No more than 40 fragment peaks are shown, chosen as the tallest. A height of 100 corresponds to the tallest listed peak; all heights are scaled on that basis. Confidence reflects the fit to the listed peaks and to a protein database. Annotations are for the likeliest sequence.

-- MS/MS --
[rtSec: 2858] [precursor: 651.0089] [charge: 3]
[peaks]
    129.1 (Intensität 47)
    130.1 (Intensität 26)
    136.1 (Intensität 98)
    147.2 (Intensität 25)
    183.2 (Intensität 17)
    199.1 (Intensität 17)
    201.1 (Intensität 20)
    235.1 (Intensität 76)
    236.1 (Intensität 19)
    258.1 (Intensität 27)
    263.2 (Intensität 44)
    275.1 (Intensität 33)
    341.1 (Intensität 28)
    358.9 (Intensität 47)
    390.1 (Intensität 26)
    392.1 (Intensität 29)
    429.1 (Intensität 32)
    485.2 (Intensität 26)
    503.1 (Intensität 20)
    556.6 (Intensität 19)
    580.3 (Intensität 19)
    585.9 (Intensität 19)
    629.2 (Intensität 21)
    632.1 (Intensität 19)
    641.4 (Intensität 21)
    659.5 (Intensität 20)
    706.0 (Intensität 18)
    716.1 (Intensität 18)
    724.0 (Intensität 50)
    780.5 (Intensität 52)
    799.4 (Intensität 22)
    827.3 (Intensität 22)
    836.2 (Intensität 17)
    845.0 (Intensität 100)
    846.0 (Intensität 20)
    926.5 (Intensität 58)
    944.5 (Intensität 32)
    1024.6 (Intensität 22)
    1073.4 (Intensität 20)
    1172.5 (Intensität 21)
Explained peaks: 147.2 (y1), 275.1 (y2), 390.1 (y3), 724.0 (y13^2+), 780.5 (y14^2+), 845.0 (y15^2+), 926.5 (y16^2+), 263.2 (b2), 392.1 (b3), 129.1 (y1-H2O), 258.1 (y2-NH3), 485.2 (y4-H2O), 716.1 (b13-H2O^2+), 235.1 (a2), 503.1 (y4 or y9^2+), 136.1 (imm(Y))
Best match: VYELQASRVSSDLIDQK
Conf.: confident
Mods: none | Chemical formula: C84H139N23O30 | Calculated mass: 1950.0058 Da | Precursor mass error: -0.5 ppm | Matched intensity: 58% | Bond coverage: 7 of 16

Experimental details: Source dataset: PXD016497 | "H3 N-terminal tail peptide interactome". Sample organism: Xenopus laevis. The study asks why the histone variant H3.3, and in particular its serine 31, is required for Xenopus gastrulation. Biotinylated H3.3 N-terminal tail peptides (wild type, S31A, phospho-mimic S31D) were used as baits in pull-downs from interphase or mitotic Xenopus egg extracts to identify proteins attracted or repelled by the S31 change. Sample details: material: egg extract; extract: biotinylated H3.3 N-terminal tail peptide pull-down, streptavidin beads. Proteins were cut into peptides with trypsin. Precursors were fragmented using HCD; instrument: Orbitrap Fusion. Fragments were measured at unit resolution, so match them within 0.5 m/z.